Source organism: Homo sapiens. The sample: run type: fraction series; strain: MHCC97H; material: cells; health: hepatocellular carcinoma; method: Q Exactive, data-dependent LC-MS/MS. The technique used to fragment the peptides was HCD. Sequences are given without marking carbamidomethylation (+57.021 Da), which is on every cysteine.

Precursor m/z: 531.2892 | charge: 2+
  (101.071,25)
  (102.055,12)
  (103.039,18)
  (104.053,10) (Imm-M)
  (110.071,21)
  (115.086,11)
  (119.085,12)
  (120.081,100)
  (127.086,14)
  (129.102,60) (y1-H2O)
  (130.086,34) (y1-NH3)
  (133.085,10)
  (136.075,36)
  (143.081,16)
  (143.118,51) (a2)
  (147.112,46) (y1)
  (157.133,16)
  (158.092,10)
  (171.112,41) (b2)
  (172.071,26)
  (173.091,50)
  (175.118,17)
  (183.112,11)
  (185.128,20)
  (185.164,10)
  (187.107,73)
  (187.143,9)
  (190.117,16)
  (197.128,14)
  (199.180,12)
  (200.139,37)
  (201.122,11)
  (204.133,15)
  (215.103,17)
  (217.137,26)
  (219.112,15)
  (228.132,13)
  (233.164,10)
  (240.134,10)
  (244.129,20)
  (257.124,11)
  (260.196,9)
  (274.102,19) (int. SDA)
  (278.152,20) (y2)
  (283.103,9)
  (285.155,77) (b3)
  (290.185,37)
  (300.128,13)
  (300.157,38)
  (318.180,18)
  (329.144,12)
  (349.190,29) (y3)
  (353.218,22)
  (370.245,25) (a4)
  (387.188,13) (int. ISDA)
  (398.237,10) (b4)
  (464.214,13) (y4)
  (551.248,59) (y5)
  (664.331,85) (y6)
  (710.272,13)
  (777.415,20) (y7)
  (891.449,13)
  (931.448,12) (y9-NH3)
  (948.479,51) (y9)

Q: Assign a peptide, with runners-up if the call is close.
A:
- IGNIISDAMK, strong, 90%

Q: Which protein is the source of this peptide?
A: 60 kDa heat shock protein, mitochondrial (HSPD1, P10809), residues 182 to 191.

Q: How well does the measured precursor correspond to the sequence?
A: The error is +4.9 ppm relative to the theoretical m/z of 531.2866.